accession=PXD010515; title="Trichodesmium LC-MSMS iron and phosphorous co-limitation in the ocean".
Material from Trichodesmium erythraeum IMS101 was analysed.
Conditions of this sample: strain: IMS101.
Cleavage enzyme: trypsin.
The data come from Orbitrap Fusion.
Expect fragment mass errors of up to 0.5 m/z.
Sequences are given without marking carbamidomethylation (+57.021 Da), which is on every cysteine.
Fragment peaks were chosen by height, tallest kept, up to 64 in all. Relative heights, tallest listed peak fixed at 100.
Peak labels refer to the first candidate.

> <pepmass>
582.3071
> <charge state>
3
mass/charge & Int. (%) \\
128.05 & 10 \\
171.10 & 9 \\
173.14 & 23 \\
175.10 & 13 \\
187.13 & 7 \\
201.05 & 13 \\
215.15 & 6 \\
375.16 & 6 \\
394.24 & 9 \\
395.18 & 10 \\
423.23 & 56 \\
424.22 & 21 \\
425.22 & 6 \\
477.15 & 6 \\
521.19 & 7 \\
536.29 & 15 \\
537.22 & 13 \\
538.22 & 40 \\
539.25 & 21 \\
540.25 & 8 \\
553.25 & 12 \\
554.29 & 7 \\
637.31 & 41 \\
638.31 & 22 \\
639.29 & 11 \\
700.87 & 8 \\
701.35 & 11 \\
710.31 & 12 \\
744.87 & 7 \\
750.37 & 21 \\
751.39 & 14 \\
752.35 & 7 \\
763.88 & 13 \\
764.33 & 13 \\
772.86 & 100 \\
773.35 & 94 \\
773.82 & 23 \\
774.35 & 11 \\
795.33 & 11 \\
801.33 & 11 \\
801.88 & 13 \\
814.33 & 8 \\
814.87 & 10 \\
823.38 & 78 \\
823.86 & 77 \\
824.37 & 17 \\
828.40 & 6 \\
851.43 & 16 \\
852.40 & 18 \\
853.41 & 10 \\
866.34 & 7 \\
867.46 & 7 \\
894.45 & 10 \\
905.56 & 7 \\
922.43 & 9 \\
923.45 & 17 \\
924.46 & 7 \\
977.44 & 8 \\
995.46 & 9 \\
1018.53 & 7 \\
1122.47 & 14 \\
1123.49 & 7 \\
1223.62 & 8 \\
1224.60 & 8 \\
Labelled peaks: y(1) = 175.10, y(3) = 423.23, y(4) = 538.22, y(5) = 637.31, y(6) = 750.37, y(7) = 851.43, y(8) = 922.43, y(12)(2+) = 701.35, y(13)(2+) = 744.87, y(14)(2+) = 772.86, y(15)(2+) = 823.86, b(2) = 201.05, b(7) = 710.31, b(9) = 894.45, b(10) = 995.46, y(4)-NH3 = 521.19, y(9)-NH3 = 1018.53, y(14)-H2O(2+) = 763.88, b(10)-H2O = 977.44, a(2) = 173.14, y(3) 13C = 424.22, y(5) 13C = 638.31
Possible identities:
1) VTGSTEILATLVDFTR, carrying a sodium ion in place of a proton (+21.982 Da) at an undetermined site: 90%
From protein: Periplasmic protein TonB links inner and outer membranes-like (Tery_2593, Q111N4); Location: 674-689; Organism: Trichodesmium erythraeum; Neutral mass: 1743.899 Da